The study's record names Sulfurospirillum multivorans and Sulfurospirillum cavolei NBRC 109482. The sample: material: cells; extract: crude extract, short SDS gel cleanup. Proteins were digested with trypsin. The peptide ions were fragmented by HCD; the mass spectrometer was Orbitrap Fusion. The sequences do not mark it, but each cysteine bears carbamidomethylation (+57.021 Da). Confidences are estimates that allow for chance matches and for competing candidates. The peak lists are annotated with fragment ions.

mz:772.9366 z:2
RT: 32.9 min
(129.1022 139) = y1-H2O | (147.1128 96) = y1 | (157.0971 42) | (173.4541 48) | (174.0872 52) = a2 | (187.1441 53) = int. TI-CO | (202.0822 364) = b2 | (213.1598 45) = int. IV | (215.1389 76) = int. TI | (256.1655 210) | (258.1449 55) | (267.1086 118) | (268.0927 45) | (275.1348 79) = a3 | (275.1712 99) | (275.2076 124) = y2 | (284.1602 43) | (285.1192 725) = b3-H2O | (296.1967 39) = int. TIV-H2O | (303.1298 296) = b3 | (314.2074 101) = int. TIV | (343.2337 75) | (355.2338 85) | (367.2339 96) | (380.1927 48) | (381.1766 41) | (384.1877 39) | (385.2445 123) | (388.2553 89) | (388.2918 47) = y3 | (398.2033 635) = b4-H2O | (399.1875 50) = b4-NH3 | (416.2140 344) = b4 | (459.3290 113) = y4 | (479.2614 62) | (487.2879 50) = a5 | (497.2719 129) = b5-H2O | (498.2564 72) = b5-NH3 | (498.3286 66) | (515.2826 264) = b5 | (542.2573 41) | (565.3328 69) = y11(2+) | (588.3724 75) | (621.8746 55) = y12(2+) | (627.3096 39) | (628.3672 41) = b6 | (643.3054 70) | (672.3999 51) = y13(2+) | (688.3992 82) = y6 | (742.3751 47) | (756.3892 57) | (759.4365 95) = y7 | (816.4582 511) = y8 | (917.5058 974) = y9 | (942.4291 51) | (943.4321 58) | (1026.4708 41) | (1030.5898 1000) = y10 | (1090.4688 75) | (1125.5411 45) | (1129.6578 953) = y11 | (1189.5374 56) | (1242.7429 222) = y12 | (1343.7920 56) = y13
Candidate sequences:
  NSTIVITGANDAIKK 99%
Monoisotopic mass: 1543.8570 Da
Error: +1.1 ppm
Explained intensity: 80%
Cleavages seen: 12 of 14
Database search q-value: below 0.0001
Protein: Dynamin-like domain-containing protein (SMUL_0553, A0AA86DXA7)
Taxon: Sulfurospirillum multivorans